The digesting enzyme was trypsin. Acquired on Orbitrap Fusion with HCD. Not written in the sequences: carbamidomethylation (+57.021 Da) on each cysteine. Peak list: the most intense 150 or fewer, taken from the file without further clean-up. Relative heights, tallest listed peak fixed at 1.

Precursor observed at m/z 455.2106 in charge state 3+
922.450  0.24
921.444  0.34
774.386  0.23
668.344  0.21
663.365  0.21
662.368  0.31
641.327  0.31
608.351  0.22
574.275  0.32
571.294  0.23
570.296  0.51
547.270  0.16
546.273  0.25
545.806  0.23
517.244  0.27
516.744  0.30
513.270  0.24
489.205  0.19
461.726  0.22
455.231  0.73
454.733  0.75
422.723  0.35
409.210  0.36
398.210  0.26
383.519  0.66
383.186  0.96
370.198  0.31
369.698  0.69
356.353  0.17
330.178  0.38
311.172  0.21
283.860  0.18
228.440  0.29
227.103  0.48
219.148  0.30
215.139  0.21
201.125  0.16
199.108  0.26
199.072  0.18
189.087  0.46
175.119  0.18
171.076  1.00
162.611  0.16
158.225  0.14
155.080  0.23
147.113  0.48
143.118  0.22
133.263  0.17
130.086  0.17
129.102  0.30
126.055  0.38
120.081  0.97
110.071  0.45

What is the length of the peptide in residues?
Residue count: 11.

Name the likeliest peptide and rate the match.
ESPEFDLHFDK - high, 99%

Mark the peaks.
147.113 is y1; 409.210 is y3; 546.273 is y4; 330.178 is y5(2+); 774.386 is y6; 921.444 is y7; 574.275 is y9(2+); 383.186 is y9(3+); 129.102 is y1-H2O; 130.086 is y1-NH3; 516.744 is y8-H2O(2+); 199.072 is b2-H2O; 189.087 is a2; 110.071 is H immonium; 120.081 is F immonium; 383.519 is y9(3+) isotope; 517.244 is y8-H2O(2+) isotope; 922.450 is y7 isotope